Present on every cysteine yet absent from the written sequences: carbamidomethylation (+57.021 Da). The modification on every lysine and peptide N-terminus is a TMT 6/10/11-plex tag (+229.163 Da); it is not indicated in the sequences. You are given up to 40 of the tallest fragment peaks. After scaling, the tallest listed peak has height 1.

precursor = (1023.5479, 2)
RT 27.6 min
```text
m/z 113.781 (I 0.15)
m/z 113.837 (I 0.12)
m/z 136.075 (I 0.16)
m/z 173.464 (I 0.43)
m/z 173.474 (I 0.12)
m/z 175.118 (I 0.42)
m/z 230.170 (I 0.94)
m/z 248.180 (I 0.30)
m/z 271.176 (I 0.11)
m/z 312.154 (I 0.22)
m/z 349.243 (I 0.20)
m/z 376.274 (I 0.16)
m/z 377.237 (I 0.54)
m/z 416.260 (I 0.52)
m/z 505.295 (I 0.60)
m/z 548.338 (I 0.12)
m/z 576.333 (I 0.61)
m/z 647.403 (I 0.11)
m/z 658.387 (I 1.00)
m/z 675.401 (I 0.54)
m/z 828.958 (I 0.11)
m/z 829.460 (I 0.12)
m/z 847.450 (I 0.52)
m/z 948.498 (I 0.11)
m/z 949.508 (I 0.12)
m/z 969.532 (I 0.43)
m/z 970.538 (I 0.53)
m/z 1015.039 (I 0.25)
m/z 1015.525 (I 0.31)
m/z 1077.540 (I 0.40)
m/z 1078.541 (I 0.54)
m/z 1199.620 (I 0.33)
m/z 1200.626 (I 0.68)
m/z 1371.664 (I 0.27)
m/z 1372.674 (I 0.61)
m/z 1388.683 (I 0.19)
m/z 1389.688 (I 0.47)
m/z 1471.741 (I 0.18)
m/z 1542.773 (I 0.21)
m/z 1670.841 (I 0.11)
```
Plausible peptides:
  FQAVGDTEPVDIEGALR 90%
PTMs: only the fixed ones; Chemical formula: C87[13C]4H145N22[15N]O30; Explained intensity: 68%; Cleavages seen: 10 of 16; Protein: Histone acetyltransferase type B catalytic subunit (CTHT_0069790, G0SHF0); Protein's organism: Chaetomium thermophilum; Measured neutral mass: 2045.081 Da; Order not fixed by the main ion series: G5-D6, P9-D11, I12-E13, G14-L16
Fragment ions:
658.39,y6
230.17,whole tag
576.33,b3
505.30,b2
675.40,b4
377.24,b1
1078.54,b8 13C
970.54,y9 13C
416.26,y4
847.45,b6
969.53,y9
175.12,y1
1077.54,b8
1199.62,y11
1371.66,y13
312.15,int. PVD
349.24,a1
1388.68,b11
548.34,a3
949.51,b7 13C
647.40,a4
948.50,b7
271.18,y2-NH3

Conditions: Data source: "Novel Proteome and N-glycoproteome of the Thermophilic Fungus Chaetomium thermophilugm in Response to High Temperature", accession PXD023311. The origin of the sample is Thermochaetoides thermophila. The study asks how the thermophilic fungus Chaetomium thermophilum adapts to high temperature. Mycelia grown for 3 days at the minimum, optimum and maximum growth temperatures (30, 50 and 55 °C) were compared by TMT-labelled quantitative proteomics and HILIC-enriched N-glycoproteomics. Conditions of this sample: strain: CGMCC 3.17990; material: mycelium; medium: CCM medium; time: 3 days growth; temperature: 30, 50 and 55 °C mixed in one TMT set; fraction: 9. The enzyme used for digestion was trypsin. Instrument and fragmentation method: Q Exactive Plus, HCD.